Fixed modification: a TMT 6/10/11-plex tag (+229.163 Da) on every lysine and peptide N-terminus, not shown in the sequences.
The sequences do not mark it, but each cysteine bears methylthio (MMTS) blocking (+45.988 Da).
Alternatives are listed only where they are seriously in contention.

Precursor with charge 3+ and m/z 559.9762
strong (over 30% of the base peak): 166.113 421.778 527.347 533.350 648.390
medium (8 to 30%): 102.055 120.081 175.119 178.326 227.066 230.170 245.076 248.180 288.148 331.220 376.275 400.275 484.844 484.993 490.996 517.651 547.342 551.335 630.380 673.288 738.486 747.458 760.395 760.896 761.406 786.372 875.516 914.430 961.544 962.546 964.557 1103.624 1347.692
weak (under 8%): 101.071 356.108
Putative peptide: GIFTVQIDEDRR
Conf.: very high, 99%
Elemental formula: C70[13C]4H121N20[15N]O23 | Precursor error: +1.1 ppm | Bond coverage: 8 of 11 | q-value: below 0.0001 | Protein match: Laminin subunit alpha-2 (Lama2, Q60675) | Protein's organism: Mus musculus | Order taken from the database: G1-I2, I7-D8, E9-D10
Peaks accounted for: 101.07 is imm Q, 102.06 is imm E, 120.08 is imm F, 166.11 is y2^2, 175.12 is y1, 230.17 is tag ion, 288.15 is y4^2, 331.22 is y2, 400.28 is b2, 547.34 is b3, 630.38 is b4-H2O, 648.39 is b4, 673.29 is y5-NH3, 747.46 is b5, 786.37 is y6-NH3, 875.52 is b6, 914.43 is y7-NH3, 1103.62 is b8, 1347.69 is b10

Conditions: The specimen is from Mus musculus. The study asks how the natural compound Corylin delays aging in mice, using proteome, phosphoproteome and lysine acetylome profiling of quadriceps, kidney and liver from male and female mice. Young, aged, and aged Corylin-treated mice are compared, with samples multiplexed by TMT 10-plex labeling alongside a pooled reference channel. These runs are the phosphoproteome part. The sample: strain: C57BL/6J; material: quadriceps muscle; extract: TiO2 phosphopeptide enrichment (acetyl-lysine flow-through); sex: female; mixed groups: young, aged, aged + Corylin, pooled reference. The digestion used trypsin. Note that the instrument was Orbitrap Fusion Lumos.